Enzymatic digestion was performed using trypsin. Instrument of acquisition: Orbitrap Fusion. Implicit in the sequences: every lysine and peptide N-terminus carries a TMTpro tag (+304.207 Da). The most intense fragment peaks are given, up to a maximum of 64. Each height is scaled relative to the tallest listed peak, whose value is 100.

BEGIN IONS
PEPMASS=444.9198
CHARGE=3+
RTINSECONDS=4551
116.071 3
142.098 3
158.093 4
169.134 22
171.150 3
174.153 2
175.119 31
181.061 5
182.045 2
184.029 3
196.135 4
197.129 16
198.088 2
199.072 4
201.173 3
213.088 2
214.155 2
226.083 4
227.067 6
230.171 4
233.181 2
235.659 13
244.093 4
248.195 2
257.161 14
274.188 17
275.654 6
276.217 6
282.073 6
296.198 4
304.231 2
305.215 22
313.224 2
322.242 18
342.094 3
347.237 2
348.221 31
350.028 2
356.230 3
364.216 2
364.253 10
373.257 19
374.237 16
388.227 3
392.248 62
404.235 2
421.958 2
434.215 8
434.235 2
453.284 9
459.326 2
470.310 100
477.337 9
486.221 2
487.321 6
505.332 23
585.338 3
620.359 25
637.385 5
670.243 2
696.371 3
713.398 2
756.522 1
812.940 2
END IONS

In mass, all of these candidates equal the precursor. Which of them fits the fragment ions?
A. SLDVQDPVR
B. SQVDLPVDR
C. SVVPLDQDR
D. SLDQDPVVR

The answer is D. Matched b and y ions by option: 6 for A, 2 for B, 2 for C and 10 for D.

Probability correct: 99%
Assigned peaks: 175.119 is y1+ | 274.188 is y2+ | 373.257 is y3+ | 470.310 is y4+ | 235.659 is y4++ | 585.338 is y5+ | 713.398 is y6+ | 392.248 is b1+ | 505.332 is b2+ | 620.359 is b3+ | 158.093 is y1-NH3+ | 257.161 is y2-NH3+ | 356.230 is y3-NH3+ | 453.284 is y4-NH3+ | 696.371 is y6-NH3+ | 487.321 is b2-H2O+ | 364.253 is a1+ | 477.337 is a2+ | 169.134 is internal PV-CO | 197.129 is internal PV | 213.088 is internal DP | 244.093 is internal DQ | 296.198 is internal PVV | 305.215 is tag ion